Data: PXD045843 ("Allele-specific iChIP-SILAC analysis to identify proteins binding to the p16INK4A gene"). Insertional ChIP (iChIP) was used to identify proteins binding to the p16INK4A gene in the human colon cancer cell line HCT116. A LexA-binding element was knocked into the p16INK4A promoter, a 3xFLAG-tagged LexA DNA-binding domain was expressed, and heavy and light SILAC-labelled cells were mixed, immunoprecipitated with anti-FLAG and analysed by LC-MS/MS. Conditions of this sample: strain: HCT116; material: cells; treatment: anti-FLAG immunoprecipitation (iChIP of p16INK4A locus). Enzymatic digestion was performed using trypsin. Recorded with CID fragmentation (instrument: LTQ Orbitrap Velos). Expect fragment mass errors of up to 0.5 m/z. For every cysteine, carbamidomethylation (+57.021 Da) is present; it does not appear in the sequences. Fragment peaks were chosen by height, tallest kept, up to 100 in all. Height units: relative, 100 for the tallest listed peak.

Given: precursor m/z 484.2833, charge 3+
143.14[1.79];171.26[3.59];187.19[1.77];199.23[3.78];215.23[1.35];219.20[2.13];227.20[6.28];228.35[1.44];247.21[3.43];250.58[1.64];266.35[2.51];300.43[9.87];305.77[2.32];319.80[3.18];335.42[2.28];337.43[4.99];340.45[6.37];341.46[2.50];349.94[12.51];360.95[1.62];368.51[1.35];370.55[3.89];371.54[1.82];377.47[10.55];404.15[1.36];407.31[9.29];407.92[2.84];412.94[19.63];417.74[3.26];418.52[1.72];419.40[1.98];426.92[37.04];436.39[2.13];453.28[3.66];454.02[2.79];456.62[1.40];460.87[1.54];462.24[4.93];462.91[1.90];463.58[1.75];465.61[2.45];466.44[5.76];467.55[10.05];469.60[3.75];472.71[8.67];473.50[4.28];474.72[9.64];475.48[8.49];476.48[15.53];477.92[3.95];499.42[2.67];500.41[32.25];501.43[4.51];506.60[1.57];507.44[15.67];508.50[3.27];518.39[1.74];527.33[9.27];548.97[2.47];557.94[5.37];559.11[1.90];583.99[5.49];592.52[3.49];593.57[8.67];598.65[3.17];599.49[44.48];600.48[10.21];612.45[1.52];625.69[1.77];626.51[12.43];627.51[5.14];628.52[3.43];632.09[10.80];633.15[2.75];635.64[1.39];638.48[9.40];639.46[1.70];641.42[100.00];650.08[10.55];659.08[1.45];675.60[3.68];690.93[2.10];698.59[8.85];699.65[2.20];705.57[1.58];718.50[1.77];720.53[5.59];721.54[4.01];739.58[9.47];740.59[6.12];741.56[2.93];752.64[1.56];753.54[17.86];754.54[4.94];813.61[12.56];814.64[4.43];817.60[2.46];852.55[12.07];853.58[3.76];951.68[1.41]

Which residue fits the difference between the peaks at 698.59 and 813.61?
The difference is 115.02, which corresponds to aspartate (D), residue mass 115.03.

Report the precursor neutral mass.
By the relation M = (m/z − 1.00728) × 3, M is 1449.828 Da.

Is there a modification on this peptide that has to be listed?
Yes. Present: a heavy SILAC label on K1 and a heavy SILAC label on K13.

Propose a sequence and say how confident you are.
K[+6.0201]TVTAMDVVYALK[+6.0201]
Estimated confidence: 0.99
Could also be: none close

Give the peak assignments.
y2+ 266.35
y5++ 300.43
b6++ 319.80
b3+ 335.42
y3+ 337.43
y6++ 349.94
b7++ 377.47
y7++ 407.31
b8++ 426.92
b4+ 436.39
b9-H2O++ 467.55
y8++ 472.71
b9++ 476.48
y4+ 500.41
y4+ 13C 501.43
b5+ 507.44
b10++ 557.94
b11++ 593.57
y5+ 599.49
y5+ 13C 600.48
b6+ 638.48
b6+ 13C 639.46
b12++ or y12-H2O++ 650.08
y6+ 698.59
y6+ 13C 699.65
b7+ 753.54
b7+ 13C 754.54
y7+ 813.61
y7+ 13C 814.64
b8+ 852.55
b8+ 13C 853.58
b9+ 951.68

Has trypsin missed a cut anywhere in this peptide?
It has none.

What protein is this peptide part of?
Histone H4 (H4C1, P62805), residues 80 to 92.

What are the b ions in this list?
b3, b4, b5, b6, b7, b8, b9, b10 and b11.